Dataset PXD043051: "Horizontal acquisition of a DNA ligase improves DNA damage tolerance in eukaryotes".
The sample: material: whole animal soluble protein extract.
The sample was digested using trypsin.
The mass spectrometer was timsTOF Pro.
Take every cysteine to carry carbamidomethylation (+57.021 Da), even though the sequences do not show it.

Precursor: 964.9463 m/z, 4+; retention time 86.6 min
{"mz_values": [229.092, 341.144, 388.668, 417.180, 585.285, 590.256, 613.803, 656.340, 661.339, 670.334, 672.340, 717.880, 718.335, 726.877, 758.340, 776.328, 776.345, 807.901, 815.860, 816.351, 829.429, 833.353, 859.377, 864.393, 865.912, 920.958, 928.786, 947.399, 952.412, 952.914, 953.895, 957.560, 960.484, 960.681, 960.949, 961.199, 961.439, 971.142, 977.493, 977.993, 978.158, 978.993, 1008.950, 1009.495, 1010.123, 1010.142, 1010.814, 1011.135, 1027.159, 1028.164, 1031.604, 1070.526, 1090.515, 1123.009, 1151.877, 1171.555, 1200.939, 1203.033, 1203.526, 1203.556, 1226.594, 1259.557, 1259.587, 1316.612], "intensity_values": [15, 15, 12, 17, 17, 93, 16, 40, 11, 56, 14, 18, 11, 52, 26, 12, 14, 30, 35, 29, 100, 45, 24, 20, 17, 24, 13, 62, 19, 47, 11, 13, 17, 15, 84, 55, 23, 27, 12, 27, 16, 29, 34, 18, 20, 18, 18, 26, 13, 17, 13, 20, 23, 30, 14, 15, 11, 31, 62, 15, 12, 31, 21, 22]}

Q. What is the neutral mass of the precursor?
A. 3855.756 Da, found by subtracting 1.00728 from the m/z and multiplying the difference by 4.

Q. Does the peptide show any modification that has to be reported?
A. Yes. The peptide carries the following: oxidation on M2.

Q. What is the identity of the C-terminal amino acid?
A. R (arginine).

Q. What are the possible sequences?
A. IM(ox)RPTDVPDQGLLCDLLWSDPDKEVNGWGENDR [0.90]

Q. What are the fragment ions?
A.
y5: 590.26
y6: 776.33
y6(2+): 388.67
y7: 833.35
y7(2+): 417.18
y8: 947.40
y13(2+): 758.34
y14(2+): 815.86
y15(2+): 859.38
y16(2+): 952.41
y17(2+): 1008.95
y19(2+): 1123.01
y20(2+): 1203.03
y21(2+): 1259.56
y26(3+): 1010.12
b7: 829.43
b10(2+): 585.29
b11: 1226.59
b11(2+): 613.80
b12(2+): 670.33
b13(2+): 726.88
b15(2+): 864.39
b16(2+): 920.96
b17(2+): 977.49
b18(2+): 1070.53
b20(2+): 1171.56
b30(3+): 1151.88
b12-H2O(2+): 661.34
b13-H2O(2+): 717.88
p-NH3(4+): 960.68
int. PDQ: 341.14
b17(2+) 13C: 977.99
y20(2+) 13C: 1203.53

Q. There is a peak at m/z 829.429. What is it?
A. The m/z 829.429 peak is b7, meaning the first 7 residues (IMRPTDV), charge 1+.

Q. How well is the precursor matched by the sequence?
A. By calculation the m/z is 964.9531, which means an error of -7.0 ppm.

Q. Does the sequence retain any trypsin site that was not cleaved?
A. 1 (after K23).